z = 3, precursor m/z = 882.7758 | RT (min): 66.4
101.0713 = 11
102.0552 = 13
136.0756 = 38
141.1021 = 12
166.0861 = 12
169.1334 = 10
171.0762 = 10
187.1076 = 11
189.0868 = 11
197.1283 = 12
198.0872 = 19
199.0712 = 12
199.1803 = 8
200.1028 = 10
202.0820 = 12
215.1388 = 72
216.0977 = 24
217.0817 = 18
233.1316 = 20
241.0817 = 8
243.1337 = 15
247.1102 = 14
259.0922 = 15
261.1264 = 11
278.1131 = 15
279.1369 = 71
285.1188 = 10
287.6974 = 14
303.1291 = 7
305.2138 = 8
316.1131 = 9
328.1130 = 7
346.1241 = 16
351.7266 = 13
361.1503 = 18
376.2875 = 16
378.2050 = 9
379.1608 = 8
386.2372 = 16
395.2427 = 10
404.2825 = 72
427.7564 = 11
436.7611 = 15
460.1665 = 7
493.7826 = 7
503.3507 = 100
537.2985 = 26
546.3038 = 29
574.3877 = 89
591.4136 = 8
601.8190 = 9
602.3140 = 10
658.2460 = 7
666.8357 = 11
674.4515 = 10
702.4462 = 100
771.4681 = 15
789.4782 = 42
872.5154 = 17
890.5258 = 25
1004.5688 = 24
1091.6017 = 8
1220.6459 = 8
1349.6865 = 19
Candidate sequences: {"[+304.2071]-VVAQSTNSEEIIEGEYNTVM[+15.9949]L": "almost certain, 99%"}
Chemical formula: C107[13C]7H185N25[15N]2O42S
Error: -0.4 ppm
Bond coverage: 12 of 20
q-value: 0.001
Species: Homo sapiens
Order not shown by the fragments: I11-T18, M20-L21
Peaks accounted for: imm Q 101.0713 | imm E 102.0552 | imm Y 136.0756 | int ST-H2O 171.0762 | int ST 189.0868 | int QS-H2O 198.0872 | int SE-H2O 199.0712 | int AQ 200.1028 | int NS 202.0820 | y2-CH4SO 215.1388 | int QS 216.0977 | int SE 217.0817 | int EE-H2O 241.0817 | int EI 243.1337 | int VM[+15.9949] 247.1102 | int EE 259.0922 | y2-H2O 261.1264 | int YN 278.1131 | y2 279.1369 | int STN-H2O 285.1188 | int STN 303.1291 | cleaved tag 305.2138 | int EGE 316.1131 | int SEE-H2O 328.1130 | int SEE 346.1241 | int YNT-H2O 361.1503 | a1 376.2875 | y3 378.2050 | int YNT 379.1608 | b1 404.2825 | int NSEE 460.1665 | b2 503.3507 | b3 574.3877 | a4 674.4515 | b4 702.4462 | b5-H2O 771.4681 | b5 789.4782 | b6-H2O 872.5154 | b6 890.5258 | b7 1004.5688 | b8 1091.6017 | b9 1220.6459 | b10 1349.6865

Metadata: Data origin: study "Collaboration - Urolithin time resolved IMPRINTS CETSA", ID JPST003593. Species sampled: Homo sapiens. Experimental condition: strain: HEK293; material: cells; fraction: 2. The protease here was trypsin. Instrument: Q Exactive; fragmentation: HCD.